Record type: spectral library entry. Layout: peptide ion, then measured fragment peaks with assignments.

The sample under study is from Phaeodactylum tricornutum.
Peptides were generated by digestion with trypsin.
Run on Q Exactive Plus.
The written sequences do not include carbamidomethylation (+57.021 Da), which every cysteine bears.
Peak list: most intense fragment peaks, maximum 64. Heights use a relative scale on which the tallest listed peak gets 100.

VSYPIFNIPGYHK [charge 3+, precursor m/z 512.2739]
136.075 100 immonium Y
120.081 92 immonium F
601.307 81 y_5
183.149 60 int. PI-28
329.148 48
211.143 28 int. PI
110.071 26 immonium H
185.128 23
284.170 23 y_2
975.501 20 y_8
472.254 19 int. PIFN
159.112 17 a_2
455.201 17 int. PGYH
223.107 15
266.160 15 y_2-18
262.118 14 int. FN
473.208 14
583.295 14
157.133 13
427.205 13
187.107 13 b_2
147.112 12 y_1
129.102 12 y_1-18
504.255 9 y_4
358.211 9 int. PIF
156.076 8
182.081 8
828.433 7 y_7
130.086 7 y_1-17
301.157 7 y_5(2+)
447.229 7
261.122 6 int. YP
375.201 6 int. IFN
287.173 6
714.391 6 y_6
233.128 5 int. YP-28
764.462 5
1088.586 5
260.196 5
332.159 5 b_3-18
332.196 5
585.339 5 int. PIFNI
318.144 5 int. PGY
233.164 5 int. IF-28
330.142 4 int. SYP-18
665.396 4
593.323 4 y_10(2+)
201.123 4
119.049 4
443.223 4
829.420 4
239.113 4
301.128 4 int. YH
173.128 4
386.143 4
283.142 4
155.081 3 int. PG
647.385 3
261.159 3 int. IF
635.316 3
348.154 3 int. SYP
910.484 3
590.296 3
200.139 3
Confidence: confident, 99%

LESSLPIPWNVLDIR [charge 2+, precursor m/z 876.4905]
1222.691 100 y_10
1012.555 57 y_8
288.202 42 y_2
243.133 25 b_2
136.075 18
399.187 17 b_4-18
175.118 16 y_1
183.149 16 int. LP-28
398.236 14
215.138 13 a_2
129.102 13
199.180 11
201.124 10 int. SL
381.175 10
211.144 9 int. LP
502.283 9
270.144 9 int. SSL-18
484.275 8
574.288 8
159.091 8 immonium W
227.175 7
506.782 7 y_8(2+)
159.076 6
330.164 6 b_3
609.333 4
296.196 4
417.201 3 b_4
147.113 3
185.127 3
512.271 3 b_5-18
729.425 3 y_6
725.354 3
399.234 3
228.134 3
169.096 3
316.165 3
217.134 3
183.111 3 int. SL-18
1205.650 3
301.185 3
173.128 3 int. SL-28
214.118 3 int. NV
143.118 3
497.249 3 int. PWNV
516.315 3 y_4
312.156 3 b_3-18
130.064 3
874.419 3
761.366 2
187.071 2
169.133 2
288.155 2 int. SSL
213.085 2
159.080 2
199.071 2
197.128 2
701.837 2
171.112 2
995.523 2 y_8-17
398.184 2 int. PWN
311.198 2
130.085 2
294.179 2
1336.761 2
Confidence: confident, 99%

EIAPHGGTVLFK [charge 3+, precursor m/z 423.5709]
197.127 100
120.080 84 immonium F
129.102 70 y_1-18
147.112 66 y_1
429.743 65 y_8(2+)
155.081 54
110.071 49 immonium H
127.086 46
367.195 41
130.086 40 y_1-17
204.133 39 y_3(2+)
129.065 37
294.179 32 y_2
143.117 32
215.138 28 a_2
175.118 26
721.419 25 y_7
136.075 25
201.122 24
575.338 22
434.735 21
480.279 20
173.127 20
141.101 19
235.118 19
102.055 18 a_1
579.347 18
131.081 17
446.296 17
268.164 16
688.419 16
183.112 14
478.269 14 y_9(2+)
159.076 13
347.228 12
565.307 11
159.091 11
407.262 11 y_3
169.096 10
101.071 10
213.159 10
692.430 10
166.060 10
712.366 10
858.478 9 y_8
229.117 9
260.195 9
233.163 9
183.148 9
775.454 9
469.264 9 y_9-18(2+)
185.164 9
186.122 8
243.132 8 b_2
157.133 8
418.249 8
452.222 8
288.200 8
225.122 8 b_2-18
113.071 8
312.177 8
276.170 7 y_2-18
216.097 7 int. GGT
199.180 7
Confidence: confident, 99%

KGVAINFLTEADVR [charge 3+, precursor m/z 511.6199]
274.186 100 y_2
120.081 81 immonium F
690.338 62 y_6
136.075 36
730.422 32 b_7
583.353 31 b_6
129.102 27
175.118 25 y_1
664.305 21
589.291 19 y_5
460.249 18 y_4
469.311 14 b_5
566.328 14 b_6-17
549.277 13
436.195 12
201.122 11
483.255 10
356.228 10 b_4
143.117 9 int. VA-28
651.341 8
228.134 8 int. IN
803.422 8 y_7
763.372 7
231.096 7 int. TE
203.102 7 int. TE-28
229.117 7
389.212 7 y_3
233.164 6
257.159 6 y_2-17
702.427 6 a_7
713.395 5 b_7-17
785.411 5 y_7-18
158.092 5 y_1-17
961.471 5
384.185 5
215.137 5 int. LT
119.049 4
582.321 4
221.091 4
646.306 4
548.316 4
285.191 4 b_3
326.175 4
843.509 4 b_8
960.467 3
147.112 3
199.179 3
187.107 3 int. DV-28
276.170 3
669.355 3
171.112 3 int. VA
417.159 3 int. TEAD
157.133 3
318.121 3
571.281 3 y_5-18
130.086 3
215.101 3 int. DV
455.262 3
479.295 3
453.246 3
234.123 3
147.043 3
358.159 3
441.316 3 a_5
Confidence: confident, 99%

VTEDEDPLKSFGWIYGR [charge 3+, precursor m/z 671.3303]
985.488 100 y_8
662.364 53 y_11(2+)
173.128 53 a_2
1113.583 41 y_9
751.387 38 y_6
898.456 35 y_7
395.205 33 y_3
175.118 33 y_1
201.123 32 b_2
183.149 32 int. PL-28
508.287 30 y_4
1323.720 29 y_11
159.091 29 immonium W
557.295 23 y_9(2+)
183.112 21 b_2-18
143.118 20
211.144 19 int. PL
203.102 18 int. TE-28
171.113 18
906.433 18 y_15(2+)
956.961 17 y_16(2+)
339.237 17 int. PLK
231.095 16 int. TE
245.076 15 int. ED
661.365 14
694.366 14 y_5
841.907 13 y_14(2+)
899.448 13
228.133 13
360.102 12 int. DED
147.112 12
213.086 12 int. DP
215.138 12
227.065 11 int. ED-18
232.140 11 y_2
199.180 11
599.313 11
242.149 10
1226.661 10 y_10
720.375 9
784.393 9 y_13(2+)
719.869 9
155.117 9
243.133 9
471.134 8
186.123 8
159.078 6
738.383 5
229.117 5
158.092 5 y_1-17
155.081 5
426.272 5 int. PLKS
312.154 5 b_3-18
163.049 5
197.127 5
346.123 5 int. TED
201.085 5
157.133 5
831.445 5
1000.477 5
775.391 5 y_13-18(2+)
897.933 4
590.196 4
270.144 4
Confidence: confident, 99%

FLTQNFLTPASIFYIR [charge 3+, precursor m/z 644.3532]
966.539 100 y_8
175.119 58 y_1
798.452 56 y_6
136.075 50 immonium Y
598.334 50 y_4
233.164 42 a_2
902.545 39
869.481 34 y_7
141.102 33 int. PA-28
159.091 30
147.112 28
169.096 28 int. PA
201.122 25 int. SI
689.377 23
718.387 23
267.148 22
799.446 21
711.418 14 y_5
1067.593 12 y_9
483.772 12 y_8(2+)
261.159 12 b_2
230.113 12 int. TQ
604.304 12 b_5
451.263 11 y_3
733.375 11 b_6-18
823.308 11
544.287 11
288.201 11 y_2
256.127 11 int. PAS
284.159 11
143.118 10
375.202 10 int. NFL
751.373 10 b_6
351.200 10
215.137 9 int. LT
1238.567 8
197.128 8 int. LT-18
260.195 8
357.176 8 int. TPAS
300.155 8
242.150 8
271.176 8 y_2-17
185.164 7
581.302 7 y_4-17
1113.566 7
545.279 7
183.148 7
299.142 7
173.128 7 int. SI-28
185.092 7
244.164 7
183.111 7 int. SI-18
234.123 7
240.135 7
344.151 7
362.203 6 b_3
1201.142 6
211.144 6
171.112 6
187.142 6 int. LT-28
586.308 6 b_5-18
344.194 6 b_3-18
1049.566 6 y_9-18
228.132 6
Confidence: confident, 99%